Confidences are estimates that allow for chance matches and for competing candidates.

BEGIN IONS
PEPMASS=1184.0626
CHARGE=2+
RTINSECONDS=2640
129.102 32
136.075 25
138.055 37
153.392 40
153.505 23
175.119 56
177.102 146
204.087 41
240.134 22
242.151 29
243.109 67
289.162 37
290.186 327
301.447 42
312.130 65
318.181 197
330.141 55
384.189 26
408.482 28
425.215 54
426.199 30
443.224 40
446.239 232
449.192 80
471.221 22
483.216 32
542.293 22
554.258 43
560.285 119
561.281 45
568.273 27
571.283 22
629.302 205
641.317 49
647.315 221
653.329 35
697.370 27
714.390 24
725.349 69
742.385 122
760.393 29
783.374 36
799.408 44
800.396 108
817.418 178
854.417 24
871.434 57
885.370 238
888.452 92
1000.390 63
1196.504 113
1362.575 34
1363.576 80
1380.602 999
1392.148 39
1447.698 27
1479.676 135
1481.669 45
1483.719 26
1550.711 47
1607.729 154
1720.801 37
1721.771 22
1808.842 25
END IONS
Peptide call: [Carbamidomethyl]-FLQNSLGAVPSPVDC[Carbamidomethyl]YLC[Carbamidomethyl]NR (leaning)
Neutral mass: 2366.111 Da
Fragment annotation: 136.075 [immonium Y], 175.119 [y1], 177.102 [a1], 242.151 [int. LQ], 243.109 [int. QN], 289.162 [y2], 290.186 [a2], 312.130 [int. QNS-H2O], 318.181 [b2], 330.141 [int. QNS], 443.224 [int. LQNS], 446.239 [b3], 449.192 [y3], 560.285 [b4], 629.302 [b5-H2O], 647.315 [b5], 725.349 [y5], 742.385 [b6-H2O], 760.393 [b6], 799.408 [b7-H2O], 800.396 [b7-NH3], 817.418 [b7], 871.434 [b8-NH3], 885.370 [y6], 888.452 [b8], 1000.390 [y7], 1196.504 [y9], 1362.575 [y11-H2O], 1363.576 [y11-NH3], 1380.602 [y11], 1479.676 [y12], 1550.711 [y13], 1607.729 [y14], 1720.801 [y15]

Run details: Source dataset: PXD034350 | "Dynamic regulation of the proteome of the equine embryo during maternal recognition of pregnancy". Material from Equus caballus was analysed. Sample conditions: material: embryo (conceptus). Cleaved with trypsin. MS/MS on Q Exactive HF, fragmentation by HCD.